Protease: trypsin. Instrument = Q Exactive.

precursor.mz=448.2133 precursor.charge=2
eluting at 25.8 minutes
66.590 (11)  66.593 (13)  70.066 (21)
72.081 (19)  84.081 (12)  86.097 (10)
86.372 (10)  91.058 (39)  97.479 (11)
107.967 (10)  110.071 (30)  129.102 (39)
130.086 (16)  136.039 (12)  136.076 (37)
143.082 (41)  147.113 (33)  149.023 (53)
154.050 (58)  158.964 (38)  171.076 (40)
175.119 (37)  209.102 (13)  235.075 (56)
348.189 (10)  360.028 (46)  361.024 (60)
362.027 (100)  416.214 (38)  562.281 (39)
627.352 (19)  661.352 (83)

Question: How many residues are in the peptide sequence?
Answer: 8 amino acid residues.

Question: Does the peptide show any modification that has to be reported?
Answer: Affirmative: oxidation on M2.

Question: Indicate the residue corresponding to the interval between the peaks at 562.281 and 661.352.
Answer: The difference is 99.071, which corresponds to valine (V), residue mass 99.068.

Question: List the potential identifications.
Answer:
1. SM(ox)VDVNSK (99%)

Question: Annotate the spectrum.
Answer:
661.352	y6
235.075	b2
171.076	b2-64
562.281	y5
129.102	y1-18
416.214	prec-64^2
147.113	y1
72.081	imm(V)
130.086	y1-17
84.081	imm(K-17)
348.189	y3

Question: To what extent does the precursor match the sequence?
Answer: Calc. m/z 448.2131, error +0.4 ppm.